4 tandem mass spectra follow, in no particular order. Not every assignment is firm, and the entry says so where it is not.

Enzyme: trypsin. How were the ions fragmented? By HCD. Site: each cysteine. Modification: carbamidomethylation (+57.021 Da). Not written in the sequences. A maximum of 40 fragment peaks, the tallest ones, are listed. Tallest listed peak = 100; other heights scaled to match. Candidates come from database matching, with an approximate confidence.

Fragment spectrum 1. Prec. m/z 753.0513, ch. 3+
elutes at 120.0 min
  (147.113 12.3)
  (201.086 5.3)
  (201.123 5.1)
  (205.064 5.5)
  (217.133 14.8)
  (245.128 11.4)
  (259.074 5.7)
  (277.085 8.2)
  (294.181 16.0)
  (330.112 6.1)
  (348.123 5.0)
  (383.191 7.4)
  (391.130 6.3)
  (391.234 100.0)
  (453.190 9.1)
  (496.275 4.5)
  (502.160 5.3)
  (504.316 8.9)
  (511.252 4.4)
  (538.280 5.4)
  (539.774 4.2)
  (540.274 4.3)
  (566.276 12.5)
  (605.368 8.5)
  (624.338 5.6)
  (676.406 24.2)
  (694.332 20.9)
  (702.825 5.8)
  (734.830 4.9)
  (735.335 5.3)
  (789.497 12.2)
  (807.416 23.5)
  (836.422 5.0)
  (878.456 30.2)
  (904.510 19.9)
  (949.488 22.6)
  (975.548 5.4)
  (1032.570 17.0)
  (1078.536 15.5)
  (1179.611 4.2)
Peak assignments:
mz,ion
147.113,y1 +K
294.181,y2 +F
391.234,y3 +P
504.316,y4 +I
605.368,y5 +T
676.406,y6 +A
789.497,y7 +I
904.510,y8 +D
975.548,y9 +A
1032.570,y10 +G
1179.611,y11 +M(ox)
453.190,b4
566.276,b5 +I
694.332,b6 +Q
807.416,b7 +L
878.456,b8 +A
949.488,b9 +A
1078.536,b10 +E
539.774,b10^2
734.830,b14^2
538.280,a5
201.086,internal AE
205.064,internal M(ox)G
217.133,internal PF-CO
245.128,internal PF
259.074,internal EM(ox)-H2O
277.085,internal EM(ox)
330.112,internal AEM(ox)-H2O
348.123,internal AEM(ox)
391.130,internal M(ox)GAD
540.274,b10^2+i
735.335,b14^2+i
Peptide call: SPMHIQLAAEM(ox)GADIATIPFK
Certainty: favoured
Also possible: SPMHIQIAAEM(ox)GADIATIPFK [outside chance]
Mass alone cannot separate the I and L versions.

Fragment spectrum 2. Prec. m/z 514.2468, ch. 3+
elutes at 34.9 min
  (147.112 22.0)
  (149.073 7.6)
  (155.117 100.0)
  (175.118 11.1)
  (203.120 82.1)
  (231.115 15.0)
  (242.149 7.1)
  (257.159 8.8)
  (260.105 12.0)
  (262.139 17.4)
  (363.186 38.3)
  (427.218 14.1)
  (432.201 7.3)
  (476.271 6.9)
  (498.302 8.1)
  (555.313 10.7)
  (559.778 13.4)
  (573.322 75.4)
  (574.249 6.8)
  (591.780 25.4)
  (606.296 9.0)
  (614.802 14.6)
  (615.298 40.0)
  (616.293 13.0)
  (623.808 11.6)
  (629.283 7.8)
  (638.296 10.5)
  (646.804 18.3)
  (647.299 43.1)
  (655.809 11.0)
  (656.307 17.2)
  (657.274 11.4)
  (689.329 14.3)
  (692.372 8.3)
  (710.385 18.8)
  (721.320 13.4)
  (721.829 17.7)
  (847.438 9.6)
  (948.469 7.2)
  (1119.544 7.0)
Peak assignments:
mz,ion
147.112,y1 +K
262.139,y2 +D
363.186,y3 +T
476.271,y4 +L
573.322,y5 +P
710.385,y6 +H
847.438,y7 +H
591.780,y10^2 +SM(ox)T
655.809,y11^2 +Q
231.115,b2 +VM
555.313,y5-H2O
692.372,y6-H2O
559.778,y10-CH4SO^2
623.808,y11-CH4SO^2
646.804,y11-H2O^2
647.299,y11-NH3^2
203.120,a2
260.105,internal MQ
427.218,internal PLTD
656.307,y11^2+i
Peptide call: VMQSM(ox)THHPLTDK
Certainty: secure

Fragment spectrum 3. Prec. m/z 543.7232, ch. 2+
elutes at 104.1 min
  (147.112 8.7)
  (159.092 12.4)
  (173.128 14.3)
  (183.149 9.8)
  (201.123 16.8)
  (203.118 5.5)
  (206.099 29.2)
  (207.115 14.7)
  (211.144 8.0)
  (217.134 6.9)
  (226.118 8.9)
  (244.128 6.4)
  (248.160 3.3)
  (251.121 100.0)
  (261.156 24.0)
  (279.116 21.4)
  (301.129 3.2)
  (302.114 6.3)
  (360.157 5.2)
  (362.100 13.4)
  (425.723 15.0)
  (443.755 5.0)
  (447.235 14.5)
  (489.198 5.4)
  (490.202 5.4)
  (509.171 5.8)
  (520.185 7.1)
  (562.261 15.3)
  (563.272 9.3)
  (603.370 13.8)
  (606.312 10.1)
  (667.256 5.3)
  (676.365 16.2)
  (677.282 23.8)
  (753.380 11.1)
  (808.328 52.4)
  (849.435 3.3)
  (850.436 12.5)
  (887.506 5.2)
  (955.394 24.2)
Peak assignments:
mz,ion
147.112,y1 +K
261.156,y2 +N
447.235,y3 +W
562.261,y4 +D
677.282,y5 +D
808.328,y6 +M
955.394,y7 +F
279.116,b2 +MF
244.128,y2-NH3
251.121,a2
301.129,internal WN
302.114,internal DW
362.100,internal MDD
509.171,internal FMDD
159.092,imm(W)
Peptide call: MFMDDWNK
Certainty: secure

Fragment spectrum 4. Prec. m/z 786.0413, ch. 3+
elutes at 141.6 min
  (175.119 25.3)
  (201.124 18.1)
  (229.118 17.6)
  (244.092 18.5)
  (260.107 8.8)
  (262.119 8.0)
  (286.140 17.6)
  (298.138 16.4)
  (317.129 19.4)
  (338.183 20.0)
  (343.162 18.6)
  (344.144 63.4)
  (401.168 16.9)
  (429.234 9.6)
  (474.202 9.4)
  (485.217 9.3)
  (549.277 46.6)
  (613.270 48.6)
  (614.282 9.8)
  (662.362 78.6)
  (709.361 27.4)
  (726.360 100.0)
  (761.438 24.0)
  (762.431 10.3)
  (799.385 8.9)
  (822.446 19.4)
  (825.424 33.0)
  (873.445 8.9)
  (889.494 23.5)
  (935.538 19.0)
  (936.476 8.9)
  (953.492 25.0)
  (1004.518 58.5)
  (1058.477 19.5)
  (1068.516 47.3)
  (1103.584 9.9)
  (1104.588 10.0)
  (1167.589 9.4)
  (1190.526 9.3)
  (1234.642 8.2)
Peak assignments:
mz,ion
175.119,y1 +R
338.183,y2 +Y
485.217,y3 +M(ox)
613.270,y4 +Q
726.360,y5 +I
825.424,y6 +V
953.492,y7 +Q
1068.516,y8 +D
1167.589,y9 +V
229.118,b2 +LD
344.144,b3 +D
799.385,b8
1058.477,b10 +MQ
549.277,y4-CH4SO
662.362,y5-CH4SO
889.494,y7-CH4SO
936.476,y7-NH3
1004.518,y8-CH4SO
1103.584,y9-CH4SO
201.124,a2
244.092,internal DQ
260.107,internal MQ
286.140,internal DIG
317.129,internal GMQ
343.162,internal VDQ
401.168,internal DDIG
474.202,internal QMVD
1104.588,y9-CH4SO+i
Peptide call: LDDIGVEGMQMVDQVIQM(ox)YR
Certainty: secure